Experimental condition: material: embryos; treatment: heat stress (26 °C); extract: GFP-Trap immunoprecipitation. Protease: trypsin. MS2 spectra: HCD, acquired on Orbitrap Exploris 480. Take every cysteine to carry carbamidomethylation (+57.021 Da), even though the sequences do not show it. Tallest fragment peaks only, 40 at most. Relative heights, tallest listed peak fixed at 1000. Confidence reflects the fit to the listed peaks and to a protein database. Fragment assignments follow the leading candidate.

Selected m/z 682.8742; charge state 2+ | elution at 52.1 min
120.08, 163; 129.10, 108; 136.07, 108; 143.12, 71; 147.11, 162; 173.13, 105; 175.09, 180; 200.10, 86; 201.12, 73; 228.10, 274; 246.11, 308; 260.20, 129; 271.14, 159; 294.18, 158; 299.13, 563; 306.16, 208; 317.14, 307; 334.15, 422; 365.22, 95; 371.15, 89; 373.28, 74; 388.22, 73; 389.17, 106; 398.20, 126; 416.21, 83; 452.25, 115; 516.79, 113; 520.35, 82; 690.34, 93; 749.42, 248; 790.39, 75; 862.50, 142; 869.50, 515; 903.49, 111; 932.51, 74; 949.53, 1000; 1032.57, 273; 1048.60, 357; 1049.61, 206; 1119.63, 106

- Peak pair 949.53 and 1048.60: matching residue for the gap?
  Gap 99.07: valine (V), residue mass 99.07.

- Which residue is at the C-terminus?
  Lysine, K.

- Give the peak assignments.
  120.08 = immonium F | 129.10 = y1-H2O | 147.11 = y1 | 173.13 = int SL-CO | 201.12 = int SL | 228.10 = b3-H2O | 246.11 = b3 | 260.20 = y2 | 299.13 = b4-H2O | 317.14 = b4 | 373.28 = y3 | 388.22 = a5 | 398.20 = b5-H2O | 416.21 = b5 | 520.35 = y4 | 749.42 = y6 | 862.50 = y7 | 932.51 = y8-NH3 | 949.53 = y8 | 1048.60 = y9 | 1119.63 = y10

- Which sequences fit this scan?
  SGTAVSLNDFIIK 99%

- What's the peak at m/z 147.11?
  The peak at m/z 147.11 is the ion y1, which here means the last residue (K), charge 1+.